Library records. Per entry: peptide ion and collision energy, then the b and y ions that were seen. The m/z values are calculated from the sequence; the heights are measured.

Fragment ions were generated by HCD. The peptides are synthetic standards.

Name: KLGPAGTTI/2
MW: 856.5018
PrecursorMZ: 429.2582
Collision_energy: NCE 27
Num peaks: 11
132.102 90 y1
233.150 55 y2
234.152 7 b5^2
242.186 7 b2
299.208 4 b3
467.298 13 b5
524.319 15 b6
559.309 6 y6
616.330 8 y7
625.367 55 b7
726.414 100 b8

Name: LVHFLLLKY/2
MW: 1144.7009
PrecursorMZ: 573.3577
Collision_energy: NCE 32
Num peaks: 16
182.081 27 y1
213.160 10 b2
310.176 67 y2
350.219 55 b3
423.260 12 y3
467.281 85 y7^2
497.287 39 b4
516.816 11 y8^2
536.344 8 y4
610.371 76 b5
649.428 15 y5
723.455 100 b6
796.497 31 y6
836.539 38 b7
933.556 34 y7
1032.624 2 y8

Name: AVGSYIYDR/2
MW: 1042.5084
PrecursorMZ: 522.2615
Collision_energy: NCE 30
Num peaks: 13
171.113 28 b2
175.119 8 y1
228.134 6 b3
290.146 2 y2
315.166 2 b4
365.182 2 y5^2
453.209 12 y3
478.230 1 b5
566.293 17 y4
729.357 15 y5
816.389 11 y6
873.410 100 y7
972.479 2 y8

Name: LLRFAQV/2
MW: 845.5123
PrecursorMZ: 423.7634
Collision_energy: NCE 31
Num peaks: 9
118.086 56 y1
227.175 14 b2
301.195 7 b5^2
383.277 37 b3
530.345 29 b4
601.382 100 b5
620.352 42 y5
729.441 84 b6
733.436 36 y6

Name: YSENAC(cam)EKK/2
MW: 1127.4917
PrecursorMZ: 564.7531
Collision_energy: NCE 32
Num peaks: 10
147.113 44 y1
251.103 35 b2
275.208 27 y2
404.250 8 y3
439.705 8 y7^2
483.221 67 y8^2
635.318 33 y5
749.361 75 y6
878.404 92 y7
965.436 100 y8

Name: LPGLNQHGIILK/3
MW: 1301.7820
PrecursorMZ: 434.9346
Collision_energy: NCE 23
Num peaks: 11
147.113 6 y1
211.144 6 b2
260.197 4 y2
409.219 2 b8^2
461.777 4 y8^2
465.761 8 b9^2
518.319 2 y9^2
522.303 8 b10^2
543.386 4 y5
546.830 44 y10^2
595.356 100 y11^2